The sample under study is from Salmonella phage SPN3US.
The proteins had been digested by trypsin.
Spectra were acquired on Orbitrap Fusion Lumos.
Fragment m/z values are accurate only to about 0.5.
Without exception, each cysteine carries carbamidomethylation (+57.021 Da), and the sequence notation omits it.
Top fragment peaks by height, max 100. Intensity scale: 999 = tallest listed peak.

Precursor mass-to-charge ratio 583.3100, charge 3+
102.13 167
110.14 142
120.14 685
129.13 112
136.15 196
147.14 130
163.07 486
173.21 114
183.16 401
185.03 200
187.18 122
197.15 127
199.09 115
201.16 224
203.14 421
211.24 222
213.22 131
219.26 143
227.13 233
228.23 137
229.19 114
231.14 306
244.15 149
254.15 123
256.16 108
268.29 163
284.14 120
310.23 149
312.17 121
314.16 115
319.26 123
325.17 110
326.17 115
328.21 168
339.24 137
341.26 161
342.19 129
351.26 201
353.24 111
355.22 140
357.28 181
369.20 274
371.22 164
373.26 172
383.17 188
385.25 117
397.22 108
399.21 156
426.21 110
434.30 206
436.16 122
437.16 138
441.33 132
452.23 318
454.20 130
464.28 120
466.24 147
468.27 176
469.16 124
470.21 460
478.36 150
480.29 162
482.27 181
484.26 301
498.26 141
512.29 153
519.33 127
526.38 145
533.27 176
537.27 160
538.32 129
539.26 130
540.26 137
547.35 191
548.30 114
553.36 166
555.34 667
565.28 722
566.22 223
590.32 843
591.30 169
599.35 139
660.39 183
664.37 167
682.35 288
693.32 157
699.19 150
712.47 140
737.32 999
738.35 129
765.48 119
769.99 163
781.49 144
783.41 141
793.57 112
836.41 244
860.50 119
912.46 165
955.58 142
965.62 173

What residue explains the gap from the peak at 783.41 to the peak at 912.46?
The gap equals 129.05 and corresponds to glutamate (E), which has a residue mass of 129.04.

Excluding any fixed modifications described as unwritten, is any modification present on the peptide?
No, nothing to report.

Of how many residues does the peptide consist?
Its length is 17 residues.

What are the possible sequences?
{"TEPLGTLAEVFGVDTAK": 0.99}

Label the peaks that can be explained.
  120.14 imm F
  147.14 y1
  203.14 a2
  231.14 b2
  319.26 y3
  328.21 b3
  434.30 y4
  441.33 b4
  480.29 b5-H2O
  498.26 b5
  533.27 y5
  590.32 y6
  591.30 y6 13C
  599.35 b6
  712.47 b7
  737.32 y7
  738.35 y7 13C
  783.41 b8
  836.41 y8
  912.46 b9
  965.62 y9

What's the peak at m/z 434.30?
You are looking at y4 at m/z 434.30, which corresponds to the last 4 residues (DTAK), charge 1+.

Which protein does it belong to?
Putative DNA-directed RNA polymerase beta subunit 5 (SPN3US_0241, G5DEY4), residues 680 to 696.